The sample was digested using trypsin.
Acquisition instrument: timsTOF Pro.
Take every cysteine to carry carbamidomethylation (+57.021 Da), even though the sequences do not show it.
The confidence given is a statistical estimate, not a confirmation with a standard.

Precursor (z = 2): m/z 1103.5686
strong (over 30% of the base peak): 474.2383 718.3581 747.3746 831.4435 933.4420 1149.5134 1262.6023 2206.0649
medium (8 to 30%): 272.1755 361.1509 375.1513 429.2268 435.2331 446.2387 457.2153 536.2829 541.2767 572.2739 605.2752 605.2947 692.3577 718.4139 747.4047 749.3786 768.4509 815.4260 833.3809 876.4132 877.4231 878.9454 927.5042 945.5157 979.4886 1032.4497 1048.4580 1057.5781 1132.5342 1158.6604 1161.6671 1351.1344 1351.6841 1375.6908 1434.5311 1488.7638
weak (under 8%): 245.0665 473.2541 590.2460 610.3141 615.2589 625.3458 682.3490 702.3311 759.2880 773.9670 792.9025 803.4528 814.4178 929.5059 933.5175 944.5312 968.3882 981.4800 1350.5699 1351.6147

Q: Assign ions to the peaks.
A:
272.18	y2 +PR
435.23	y3 +Y
536.28	y4 +T
747.37	y6 +PN
876.41	y7 +E
933.44	y8 +G
1048.46	y9 +D
1149.51	y10 +T
1262.60	y11 +L
1375.69	y12 +L
1488.76	y13 +I
361.15	b3 +NM[+15.9949]V
474.24	b4 +L
605.28	b5 +M
718.36	b6 +I
831.44	b7 +I
944.53	b8 +L
1158.66	b10 +LT
792.90	y14-NH3++
457.22	b4-NH3
541.28	b5-CH4SO
814.42	b7-NH3
927.50	b8-NH3
446.24	a4
803.45	a7

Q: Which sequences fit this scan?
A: {"NM[+15.9949]VLMIILLTDGEPNTYPR": 0.99}

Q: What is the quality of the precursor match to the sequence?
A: m/z calculated: 1103.5660. Resulting error: +2.4 ppm.